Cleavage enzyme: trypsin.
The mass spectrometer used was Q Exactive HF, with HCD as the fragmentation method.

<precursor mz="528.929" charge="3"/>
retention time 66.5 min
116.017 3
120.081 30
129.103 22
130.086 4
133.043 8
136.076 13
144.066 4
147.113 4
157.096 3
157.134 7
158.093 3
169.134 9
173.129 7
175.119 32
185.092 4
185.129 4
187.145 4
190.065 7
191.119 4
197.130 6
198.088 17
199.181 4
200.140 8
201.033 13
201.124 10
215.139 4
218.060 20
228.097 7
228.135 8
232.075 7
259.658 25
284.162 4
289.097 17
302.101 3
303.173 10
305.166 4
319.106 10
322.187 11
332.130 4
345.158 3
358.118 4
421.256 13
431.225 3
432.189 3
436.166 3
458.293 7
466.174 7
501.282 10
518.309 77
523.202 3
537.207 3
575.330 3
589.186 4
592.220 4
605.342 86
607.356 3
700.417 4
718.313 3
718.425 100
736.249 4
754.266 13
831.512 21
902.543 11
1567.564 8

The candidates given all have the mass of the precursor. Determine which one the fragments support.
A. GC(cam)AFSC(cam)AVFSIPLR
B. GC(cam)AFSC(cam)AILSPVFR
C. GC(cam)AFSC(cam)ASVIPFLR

Candidate B, GC(cam)AFSC(cam)AILSPVFR.

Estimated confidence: firm
What each peak is: 120.081 immonium F; 133.043 immonium C(cam); 157.096 internal-SP-CO; 157.134 internal-AI-CO; 158.093 y1-NH3+; 169.134 internal-PV-CO; 173.129 internal-LS-CO; 175.119 y1+; 185.092 internal-SP; 185.129 internal-AI; 190.065 a2+; 197.130 internal-PV; 201.124 internal-LS; 218.060 b2+; 232.075 internal-C(cam)A; 259.658 y4++; 284.162 internal-SPV; 289.097 b3+; 303.173 y5++; 319.106 internal-SC(cam)A; 322.187 y2+; 345.158 internal-C(cam)AI; 421.256 y3+; 432.189 internal-SC(cam)AI; 436.166 b4+; 466.174 internal-C(cam)AFS; 501.282 y4-NH3+; 518.309 y4+; 523.202 b5+; 605.342 y5+; 700.417 y6-H2O+; 718.425 y6+; 736.249 b7-H2O+; 754.266 b7+; 831.512 y7+; 902.543 y8+